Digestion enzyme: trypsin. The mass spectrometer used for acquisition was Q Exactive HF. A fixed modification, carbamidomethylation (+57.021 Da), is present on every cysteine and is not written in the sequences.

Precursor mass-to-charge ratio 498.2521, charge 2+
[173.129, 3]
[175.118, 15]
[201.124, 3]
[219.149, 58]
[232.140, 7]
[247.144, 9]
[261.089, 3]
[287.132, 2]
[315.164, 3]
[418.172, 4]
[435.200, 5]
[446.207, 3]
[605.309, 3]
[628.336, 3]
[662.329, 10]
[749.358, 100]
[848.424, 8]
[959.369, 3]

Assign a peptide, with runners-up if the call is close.
FVSGGIMER
Assignment confidence: confident, 99%

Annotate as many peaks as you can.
[(175.12, "y1"), (219.15, "a2"), (247.14, "b2"), (261.09, "internal-ME"), (287.13, "y2-NH3"), (315.16, "internal-SGGI"), (418.17, "y3-NH3"), (435.20, "y3"), (605.31, "y5"), (662.33, "y6"), (749.36, "y7"), (848.42, "y8")]

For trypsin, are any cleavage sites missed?
Missed sites: 0.

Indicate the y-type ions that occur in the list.
y1, y3, y5, y6, y7 and y8.